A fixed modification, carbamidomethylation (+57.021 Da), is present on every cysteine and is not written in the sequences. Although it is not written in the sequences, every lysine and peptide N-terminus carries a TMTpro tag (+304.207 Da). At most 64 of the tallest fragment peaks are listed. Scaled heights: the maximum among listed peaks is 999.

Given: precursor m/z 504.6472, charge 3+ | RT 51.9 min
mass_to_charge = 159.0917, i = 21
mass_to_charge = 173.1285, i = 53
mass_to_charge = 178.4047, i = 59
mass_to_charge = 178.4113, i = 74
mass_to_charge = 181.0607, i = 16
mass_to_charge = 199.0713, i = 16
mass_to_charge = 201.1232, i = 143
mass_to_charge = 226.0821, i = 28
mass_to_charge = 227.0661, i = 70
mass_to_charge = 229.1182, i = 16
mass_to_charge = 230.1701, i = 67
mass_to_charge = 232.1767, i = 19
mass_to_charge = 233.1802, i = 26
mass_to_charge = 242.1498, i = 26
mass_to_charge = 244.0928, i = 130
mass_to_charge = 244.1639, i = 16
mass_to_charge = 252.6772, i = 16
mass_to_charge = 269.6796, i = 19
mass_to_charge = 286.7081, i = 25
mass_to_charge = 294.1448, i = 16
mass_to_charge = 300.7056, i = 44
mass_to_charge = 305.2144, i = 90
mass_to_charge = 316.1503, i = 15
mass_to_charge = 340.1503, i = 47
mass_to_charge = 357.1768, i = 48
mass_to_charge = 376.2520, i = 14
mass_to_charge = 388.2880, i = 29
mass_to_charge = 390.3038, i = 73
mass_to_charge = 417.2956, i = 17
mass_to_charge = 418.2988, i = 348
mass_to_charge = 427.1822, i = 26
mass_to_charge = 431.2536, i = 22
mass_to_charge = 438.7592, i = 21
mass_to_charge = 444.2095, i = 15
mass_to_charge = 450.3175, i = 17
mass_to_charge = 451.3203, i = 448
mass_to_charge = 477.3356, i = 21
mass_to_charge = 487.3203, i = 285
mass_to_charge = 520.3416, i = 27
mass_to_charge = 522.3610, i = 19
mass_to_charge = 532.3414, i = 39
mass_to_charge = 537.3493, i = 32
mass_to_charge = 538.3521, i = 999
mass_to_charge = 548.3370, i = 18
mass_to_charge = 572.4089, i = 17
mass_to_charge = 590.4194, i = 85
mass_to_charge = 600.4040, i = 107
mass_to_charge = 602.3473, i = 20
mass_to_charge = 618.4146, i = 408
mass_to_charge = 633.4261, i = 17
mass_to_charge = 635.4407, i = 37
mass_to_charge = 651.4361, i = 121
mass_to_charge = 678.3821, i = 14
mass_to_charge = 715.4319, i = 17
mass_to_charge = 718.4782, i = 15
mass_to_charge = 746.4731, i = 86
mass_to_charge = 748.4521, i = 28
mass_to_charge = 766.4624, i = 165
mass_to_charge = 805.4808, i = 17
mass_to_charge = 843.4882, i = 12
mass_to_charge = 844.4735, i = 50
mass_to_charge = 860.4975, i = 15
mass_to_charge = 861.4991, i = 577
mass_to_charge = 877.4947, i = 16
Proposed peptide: ISLQDLSK
Confidence: 99%
Modified residues: only the fixed ones | Precursor mass error: -1.2 ppm | Intensity explained: 83% | Bonds covered: 6 of 7 | Species: Homo sapiens | Neutral mass: 1510.920 Da
Peak identities: int SL-CO 173.1285, int SL 201.1232, int DL 229.1182, int LQ 242.1498, int QD 244.0928, y2++ 269.6796, cleaved tag 305.2144, int DLS 316.1503, int LQD 357.1768, a1+ 390.3038, b1+ 418.2988, y5-H2O++ 438.7592, int SLQD 444.2095, y1+ 451.3203, a2+ 477.3356, b2-H2O+ 487.3203, y2-H2O+ 520.3416, y2+ 538.3521, a3+ 590.4194, b3-H2O+ 600.4040, b3+ 618.4146, y3-H2O+ 633.4261, y3+ 651.4361, a4+ 718.4782, b4+ 746.4731, y4-H2O+ 748.4521, y4+ 766.4624, b5-H2O+ 843.4882, b5-NH3+ 844.4735, b5+ 861.4991, y5-NH3+ 877.4947

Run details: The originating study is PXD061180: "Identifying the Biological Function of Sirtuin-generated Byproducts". Material from Homo sapiens was analysed. Recorded for this sample: strain: HCT116; material: cell lysate; extract: soluble fraction after 48-58 °C heat gradient; multiplexed treatments: water control, O-acetyl-ADP-ribose, ADP-ribose, nicotinamide, NAD, AMP (1 mM each). Proteins were proteolysed with trypsin. The instrument was Orbitrap Fusion Lumos, and the fragmentation method was HCD.